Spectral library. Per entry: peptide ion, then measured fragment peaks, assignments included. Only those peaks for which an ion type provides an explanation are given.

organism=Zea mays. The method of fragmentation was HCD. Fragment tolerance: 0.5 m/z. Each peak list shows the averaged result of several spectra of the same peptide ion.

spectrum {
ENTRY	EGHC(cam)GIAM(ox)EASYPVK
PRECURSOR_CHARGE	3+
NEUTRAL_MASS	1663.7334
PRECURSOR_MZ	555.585
m/z (Th)	abundance	ion
136.02	0.32	imm(Y)
147.15	0.70	y1
169.16	0.24	b2-H2O
246.25	0.37	y2
343.28	1.00	y3
506.32	0.24	y4 or y9 2+
523.32	0.26	b5-H2O
593.42	0.44	y5
626.37	0.23	a6
636.34	0.34	b6-H2O
654.37	0.32	b6
664.49	0.51	y6
707.39	0.26	b7-H2O
725.44	0.45	b7
793.52	0.51	y7
}
Probability: 0.99

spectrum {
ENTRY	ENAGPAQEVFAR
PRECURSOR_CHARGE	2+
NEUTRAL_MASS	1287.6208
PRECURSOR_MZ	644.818
m/z (Th)	abundance	ion
120.14	0.24	imm(F)
315.08	0.09	b3
354.08	0.24	b4-H2O
372.09	0.05	b4
393.17	0.26	y3
492.24	0.40	y4
493.24	0.07	y4 M+1
621.26	0.76	y5
622.29	0.19	y5 M+1
731.28	0.08	y6-H2O
732.31	0.32	y6-NH3
749.33	0.52	y6
750.32	0.19	y6 M+1
803.42	0.09	y7-NH3
820.37	0.43	y7
821.40	0.22	y7 M+1
879.42	0.13	b9-NH3
880.36	0.09	b9-NH3 M+1
917.42	1.00	y8
918.42	0.47	y8 M+1
974.48	0.66	y9
975.45	0.42	y9 M+1
1045.46	0.45	y10
1046.47	0.18	y10 M+1
}
Probability: 0.99

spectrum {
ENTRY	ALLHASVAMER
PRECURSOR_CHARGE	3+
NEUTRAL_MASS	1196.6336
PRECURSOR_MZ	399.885
m/z (Th)	abundance	ion
157.15	1.00	a2 or y1-H2O
175.12	0.92	y1
185.11	0.29	b2
287.21	0.18	y2-NH3
304.22	0.35	y2
435.30	0.72	y3 or b4
450.91	0.30	y8 2+
506.32	0.76	y4
593.44	0.17	b6
692.48	0.47	b7 or y6
763.46	0.88	y7 or b8
}
Probability: 0.99